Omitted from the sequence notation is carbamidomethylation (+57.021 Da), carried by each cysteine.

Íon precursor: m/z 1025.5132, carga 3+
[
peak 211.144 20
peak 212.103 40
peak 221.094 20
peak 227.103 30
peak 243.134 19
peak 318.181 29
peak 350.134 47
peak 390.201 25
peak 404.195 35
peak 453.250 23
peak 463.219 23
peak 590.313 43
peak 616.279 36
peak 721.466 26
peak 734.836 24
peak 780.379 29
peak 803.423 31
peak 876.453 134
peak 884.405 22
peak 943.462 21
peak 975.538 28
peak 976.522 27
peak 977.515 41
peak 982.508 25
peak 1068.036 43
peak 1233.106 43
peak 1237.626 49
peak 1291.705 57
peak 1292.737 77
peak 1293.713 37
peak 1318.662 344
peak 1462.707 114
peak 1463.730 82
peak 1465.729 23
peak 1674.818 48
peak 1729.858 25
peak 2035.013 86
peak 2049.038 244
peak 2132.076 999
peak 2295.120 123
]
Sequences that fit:
- YGELFGLYPPIDEEDAVAIRPIPDCPK (90%)
Modified residues: only the fixed ones
Error: +2.3 ppm
Explained intensity: 50%
Cleavages seen: 10 of 26
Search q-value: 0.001
Identified fragments: 404.195 is y(3), 616.279 is y(5), 982.508 is y(8), 2035.013 is y(18), 2132.076 is y(19), 2295.120 is y(20), 1233.106 is y(22)++, 221.094 is b(2), 350.134 is b(3), 463.219 is b(4), 780.379 is b(7), 943.462 is b(8), 211.144 is internal-PI, 243.134 is internal-EL, 318.181 is internal-LFG, 390.201 is internal-ELF

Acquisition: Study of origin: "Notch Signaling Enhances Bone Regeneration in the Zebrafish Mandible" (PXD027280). Biological source: Danio rerio. Recorded for this sample: material: regenerating mandible tissue. The digestion used trypsin. Note that the instrument was Q Exactive HF. Where isotope peaks gave a fragment's charge, it was converted to its singly charged m/z.